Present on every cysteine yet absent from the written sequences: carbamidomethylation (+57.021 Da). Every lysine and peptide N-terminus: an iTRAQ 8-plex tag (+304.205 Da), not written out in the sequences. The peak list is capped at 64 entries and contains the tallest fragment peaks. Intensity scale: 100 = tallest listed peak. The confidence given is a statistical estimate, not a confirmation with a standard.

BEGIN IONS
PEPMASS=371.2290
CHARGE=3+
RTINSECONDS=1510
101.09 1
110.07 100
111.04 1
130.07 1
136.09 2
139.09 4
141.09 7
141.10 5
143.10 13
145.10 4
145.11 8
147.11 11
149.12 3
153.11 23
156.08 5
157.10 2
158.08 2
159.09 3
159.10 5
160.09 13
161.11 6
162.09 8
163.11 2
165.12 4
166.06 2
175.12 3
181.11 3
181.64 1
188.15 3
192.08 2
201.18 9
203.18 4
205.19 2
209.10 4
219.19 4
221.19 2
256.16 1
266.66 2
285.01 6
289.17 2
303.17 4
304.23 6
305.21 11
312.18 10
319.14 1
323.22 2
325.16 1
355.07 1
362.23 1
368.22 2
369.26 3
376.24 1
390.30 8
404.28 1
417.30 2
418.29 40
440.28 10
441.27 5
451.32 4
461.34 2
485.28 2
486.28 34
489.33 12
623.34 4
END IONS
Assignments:
y1 +R 175.12
y5 623.34
y5²⁺ 312.18
b1 +I 418.29
b2 +A 489.33
y5-H2O²⁺ 303.17
a1 390.30
a2 461.34
intact tag 305.21
Proposed peptide: IALFSTR 35%
Observed mass: 1110.665 Da

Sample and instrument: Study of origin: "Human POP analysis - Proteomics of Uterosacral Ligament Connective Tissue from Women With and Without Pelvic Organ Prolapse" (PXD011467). Sample origin: Homo sapiens. Conditions of this sample: material: uterosacral ligament connective tissue. Proteolysis: trypsin. The experiment used Q Exactive as its mass spectrometer.